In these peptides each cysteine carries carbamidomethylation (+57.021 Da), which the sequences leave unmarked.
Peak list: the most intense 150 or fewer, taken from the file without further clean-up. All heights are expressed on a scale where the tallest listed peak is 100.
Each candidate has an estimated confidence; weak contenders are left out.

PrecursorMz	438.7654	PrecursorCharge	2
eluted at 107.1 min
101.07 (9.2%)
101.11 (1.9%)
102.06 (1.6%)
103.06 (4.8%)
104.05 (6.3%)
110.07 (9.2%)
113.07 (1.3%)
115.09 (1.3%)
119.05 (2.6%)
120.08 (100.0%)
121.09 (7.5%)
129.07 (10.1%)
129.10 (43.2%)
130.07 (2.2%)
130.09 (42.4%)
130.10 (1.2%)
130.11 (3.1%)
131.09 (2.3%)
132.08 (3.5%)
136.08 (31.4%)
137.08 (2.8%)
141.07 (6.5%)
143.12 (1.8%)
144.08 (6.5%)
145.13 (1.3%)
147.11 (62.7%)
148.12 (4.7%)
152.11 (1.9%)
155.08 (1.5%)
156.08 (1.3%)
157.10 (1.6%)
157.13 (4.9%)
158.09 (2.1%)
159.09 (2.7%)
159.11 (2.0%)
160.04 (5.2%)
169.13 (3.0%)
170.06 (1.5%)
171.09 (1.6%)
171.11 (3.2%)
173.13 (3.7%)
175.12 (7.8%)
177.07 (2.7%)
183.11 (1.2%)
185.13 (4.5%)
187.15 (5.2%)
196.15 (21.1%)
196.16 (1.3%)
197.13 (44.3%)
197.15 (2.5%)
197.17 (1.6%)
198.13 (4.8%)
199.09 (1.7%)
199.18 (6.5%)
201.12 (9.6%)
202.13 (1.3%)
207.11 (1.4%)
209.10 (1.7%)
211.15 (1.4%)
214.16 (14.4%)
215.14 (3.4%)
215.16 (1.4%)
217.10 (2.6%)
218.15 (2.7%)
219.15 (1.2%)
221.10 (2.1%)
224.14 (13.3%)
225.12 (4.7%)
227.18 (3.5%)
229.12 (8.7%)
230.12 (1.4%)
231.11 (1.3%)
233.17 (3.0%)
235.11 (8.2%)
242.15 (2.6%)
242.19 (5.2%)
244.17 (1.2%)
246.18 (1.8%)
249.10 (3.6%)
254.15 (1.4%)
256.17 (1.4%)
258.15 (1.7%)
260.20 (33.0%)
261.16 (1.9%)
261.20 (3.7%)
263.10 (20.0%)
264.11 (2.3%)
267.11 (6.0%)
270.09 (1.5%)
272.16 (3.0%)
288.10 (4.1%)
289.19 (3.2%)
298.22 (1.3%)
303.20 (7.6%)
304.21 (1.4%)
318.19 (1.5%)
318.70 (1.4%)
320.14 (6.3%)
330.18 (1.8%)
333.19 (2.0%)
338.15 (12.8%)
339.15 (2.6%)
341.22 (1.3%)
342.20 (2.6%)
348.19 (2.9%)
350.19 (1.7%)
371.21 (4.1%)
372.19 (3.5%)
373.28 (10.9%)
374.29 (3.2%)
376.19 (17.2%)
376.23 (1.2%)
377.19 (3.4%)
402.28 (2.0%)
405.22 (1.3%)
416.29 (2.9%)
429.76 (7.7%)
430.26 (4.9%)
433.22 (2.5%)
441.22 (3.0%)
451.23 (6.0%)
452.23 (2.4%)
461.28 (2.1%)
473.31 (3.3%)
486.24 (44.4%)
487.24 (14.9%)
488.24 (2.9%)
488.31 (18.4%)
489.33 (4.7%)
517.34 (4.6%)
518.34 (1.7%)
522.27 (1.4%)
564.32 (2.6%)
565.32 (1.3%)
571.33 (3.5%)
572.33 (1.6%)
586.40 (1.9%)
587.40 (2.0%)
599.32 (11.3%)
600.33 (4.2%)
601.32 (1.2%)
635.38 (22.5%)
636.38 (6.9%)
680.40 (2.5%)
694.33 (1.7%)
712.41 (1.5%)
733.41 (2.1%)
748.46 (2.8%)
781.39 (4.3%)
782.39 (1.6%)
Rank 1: QLFDILK
P(correct): 0.99
Calculated mass: 875.5117 Da; Share of listed intensity explained: 61%; Backbone bonds with an ion: 6 of 6; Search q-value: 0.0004
What each peak is: 101.07 is a1 | 101.11 is immonium K | 120.08 is immonium F | 121.09 is immonium F isotope | 129.10 is y1-18 | 130.09 is y1-17 | 131.09 is y1-17 isotope | 147.11 is y1 | 148.12 is y1 isotope | 199.18 is IL-28 internal | 201.12 is DI-28 internal | 202.13 is DI-28 internal isotope | 214.16 is a2 | 215.16 is a2 isotope | 224.14 is b2-18 | 225.12 is b2-17 | 227.18 is IL internal | 229.12 is DI internal | 230.12 is DI internal isotope | 233.17 is LF-28 internal | 235.11 is FD-28 internal | 242.15 is b2 | 242.19 is y2-18 | 260.20 is y2 | 261.16 is LF internal | 261.20 is y2 isotope | 263.10 is FD internal | 264.11 is FD internal isotope | 318.19 is y5^2+ | 342.20 is DIL internal | 371.21 is b3-18 | 372.19 is b3-17 | 373.28 is y3 | 374.29 is y3 isotope | 376.19 is LFD internal | 377.19 is LFD internal isotope | 429.76 is p-18^2+ | 430.26 is p-18^2+ isotope | 486.24 is b4-18 | 487.24 is b4-18 isotope | 488.24 is b4-18 2nd isotope | 488.31 is y4 | 599.32 is b5-18 | 600.33 is b5-18 isotope | 635.38 is y5 | 636.38 is y5 isotope | 712.41 is b6-18 | 748.46 is y6

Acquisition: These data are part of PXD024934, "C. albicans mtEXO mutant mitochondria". The sample originates from Candida albicans. Sample details: material: isolated mitochondria; extract: FASP trypsin digest. enzyme=trypsin. Acquired on LTQ Orbitrap Elite with HCD.